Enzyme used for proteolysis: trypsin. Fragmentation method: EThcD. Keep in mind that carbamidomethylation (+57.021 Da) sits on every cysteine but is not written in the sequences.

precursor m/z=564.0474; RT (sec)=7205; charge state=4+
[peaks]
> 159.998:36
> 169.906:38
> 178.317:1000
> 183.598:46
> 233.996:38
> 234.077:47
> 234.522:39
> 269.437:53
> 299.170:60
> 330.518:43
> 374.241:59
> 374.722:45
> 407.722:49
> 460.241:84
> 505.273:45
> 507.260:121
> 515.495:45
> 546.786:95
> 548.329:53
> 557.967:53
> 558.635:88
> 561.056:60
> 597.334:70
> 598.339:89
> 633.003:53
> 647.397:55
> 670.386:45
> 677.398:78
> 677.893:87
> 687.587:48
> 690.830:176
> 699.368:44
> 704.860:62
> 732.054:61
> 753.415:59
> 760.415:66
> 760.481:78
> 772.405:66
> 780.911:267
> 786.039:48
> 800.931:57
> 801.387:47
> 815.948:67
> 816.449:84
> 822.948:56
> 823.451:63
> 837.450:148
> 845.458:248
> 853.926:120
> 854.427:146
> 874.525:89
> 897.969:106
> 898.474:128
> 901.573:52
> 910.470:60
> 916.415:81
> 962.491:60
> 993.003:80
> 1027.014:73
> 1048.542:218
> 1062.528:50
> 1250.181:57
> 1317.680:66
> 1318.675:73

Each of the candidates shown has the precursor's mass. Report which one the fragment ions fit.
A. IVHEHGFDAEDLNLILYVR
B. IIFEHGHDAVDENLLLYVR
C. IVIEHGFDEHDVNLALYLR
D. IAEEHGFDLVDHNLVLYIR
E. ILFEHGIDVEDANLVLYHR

D, which is IAEEHGFDLVDHNLVLYIR. Looking at matched b, y, c and z ions, we get 8 for A, 8 for B, 7 for C, 20 for D and 5 for E.

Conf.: very high, 99%
Peak annotations: 677.89 [y11 2+], 837.45 [y14 2+ +GFD], 558.64 [y14 3+], 548.33 [z4], 647.40 [z5 +V], 760.48 [z6 +L], 874.53 [z7 +N], 800.93 [z13 2+], 897.97 [z15 2+ +HG], 962.49 [z16 2+ +E], 1027.01 [z17 2+ +E], 1062.53 [z18 2+ +A], 460.24 [c4], 801.39 [c7 +HGF], 916.42 [c8 +D], 690.83 [c12 2+], 853.93 [c15 2+ +NLV], 910.47 [c16 2+ +L], 1048.54 [c18 2+ +YI], 699.37 [c18 3+], 854.43 [c15 2+ isotope], 898.47 [z15 2+ isotope]